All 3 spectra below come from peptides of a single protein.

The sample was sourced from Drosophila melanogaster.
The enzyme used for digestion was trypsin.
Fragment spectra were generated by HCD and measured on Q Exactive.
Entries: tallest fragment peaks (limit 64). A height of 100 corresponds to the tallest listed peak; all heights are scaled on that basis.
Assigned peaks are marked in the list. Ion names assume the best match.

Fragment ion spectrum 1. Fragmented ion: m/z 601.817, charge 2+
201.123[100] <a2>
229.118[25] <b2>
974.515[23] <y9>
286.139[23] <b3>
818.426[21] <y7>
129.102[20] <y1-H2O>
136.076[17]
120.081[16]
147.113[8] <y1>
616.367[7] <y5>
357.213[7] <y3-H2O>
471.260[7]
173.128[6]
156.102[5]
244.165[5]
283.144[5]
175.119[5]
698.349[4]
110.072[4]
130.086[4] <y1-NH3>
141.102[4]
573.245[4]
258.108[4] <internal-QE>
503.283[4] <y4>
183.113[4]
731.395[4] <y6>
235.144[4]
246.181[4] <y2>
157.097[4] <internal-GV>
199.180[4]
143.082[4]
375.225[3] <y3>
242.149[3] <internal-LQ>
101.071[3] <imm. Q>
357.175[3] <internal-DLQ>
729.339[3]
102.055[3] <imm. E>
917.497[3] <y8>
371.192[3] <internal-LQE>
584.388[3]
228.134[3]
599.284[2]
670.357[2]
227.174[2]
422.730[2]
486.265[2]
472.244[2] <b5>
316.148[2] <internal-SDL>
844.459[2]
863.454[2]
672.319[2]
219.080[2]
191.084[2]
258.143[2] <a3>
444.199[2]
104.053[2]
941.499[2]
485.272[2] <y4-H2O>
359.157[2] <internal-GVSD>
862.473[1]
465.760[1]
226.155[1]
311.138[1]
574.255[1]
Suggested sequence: DIGVSDLQEVK
Certainty: 99%
Other candidates: -

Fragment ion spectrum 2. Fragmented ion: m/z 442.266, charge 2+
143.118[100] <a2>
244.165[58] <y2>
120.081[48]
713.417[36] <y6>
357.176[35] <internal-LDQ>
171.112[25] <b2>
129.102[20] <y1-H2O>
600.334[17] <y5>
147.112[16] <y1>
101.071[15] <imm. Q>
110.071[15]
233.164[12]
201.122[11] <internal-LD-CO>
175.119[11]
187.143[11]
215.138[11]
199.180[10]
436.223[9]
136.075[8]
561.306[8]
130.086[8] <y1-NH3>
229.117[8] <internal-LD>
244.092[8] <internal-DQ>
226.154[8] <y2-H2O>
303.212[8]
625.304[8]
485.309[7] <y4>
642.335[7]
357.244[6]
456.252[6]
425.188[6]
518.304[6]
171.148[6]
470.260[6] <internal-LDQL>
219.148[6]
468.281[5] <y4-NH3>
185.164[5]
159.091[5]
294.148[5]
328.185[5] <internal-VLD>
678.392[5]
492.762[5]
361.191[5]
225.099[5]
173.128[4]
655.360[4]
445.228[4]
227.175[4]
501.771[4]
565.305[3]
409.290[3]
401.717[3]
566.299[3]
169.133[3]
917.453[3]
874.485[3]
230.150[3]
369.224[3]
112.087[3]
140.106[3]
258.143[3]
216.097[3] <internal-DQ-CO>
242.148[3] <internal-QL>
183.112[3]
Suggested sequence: AVLDQLPK
Certainty: 99%
Other candidates: -

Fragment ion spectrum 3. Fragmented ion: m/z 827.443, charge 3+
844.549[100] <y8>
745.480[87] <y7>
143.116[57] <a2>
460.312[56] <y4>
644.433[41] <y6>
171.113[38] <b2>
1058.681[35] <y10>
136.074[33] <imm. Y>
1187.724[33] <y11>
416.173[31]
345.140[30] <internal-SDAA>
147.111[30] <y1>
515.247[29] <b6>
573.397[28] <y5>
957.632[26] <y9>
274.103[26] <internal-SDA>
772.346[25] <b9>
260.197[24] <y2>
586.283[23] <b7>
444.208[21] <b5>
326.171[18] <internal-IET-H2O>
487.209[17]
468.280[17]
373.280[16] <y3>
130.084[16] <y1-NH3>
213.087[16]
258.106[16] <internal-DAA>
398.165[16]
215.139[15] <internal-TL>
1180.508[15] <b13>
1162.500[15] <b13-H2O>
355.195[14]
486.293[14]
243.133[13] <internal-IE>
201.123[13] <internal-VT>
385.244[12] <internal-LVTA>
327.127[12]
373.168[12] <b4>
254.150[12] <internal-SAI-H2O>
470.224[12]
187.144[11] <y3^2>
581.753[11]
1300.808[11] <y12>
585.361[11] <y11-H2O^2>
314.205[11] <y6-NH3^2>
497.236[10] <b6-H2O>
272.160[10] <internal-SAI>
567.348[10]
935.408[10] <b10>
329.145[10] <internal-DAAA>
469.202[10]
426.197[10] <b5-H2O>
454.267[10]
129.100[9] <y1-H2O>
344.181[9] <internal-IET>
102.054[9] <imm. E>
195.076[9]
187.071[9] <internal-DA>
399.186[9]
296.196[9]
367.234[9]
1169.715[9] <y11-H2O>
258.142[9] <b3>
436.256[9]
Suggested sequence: AVSDAAAGEYSSAIETLVTAISLIK
Certainty: 99%
Other candidates: -

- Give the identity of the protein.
  Cleavage and polyadenylation specificity factor subunit 6 (Cpsf6, Q9VSH4).

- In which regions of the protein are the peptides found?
  DIGVSDLQEVK (115-125), AVLDQLPK (151-158), AVSDAAAGEYSSAIETLVTAISLIK (466-490).

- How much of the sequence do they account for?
  Of 652 residues, they cover 44 (7%).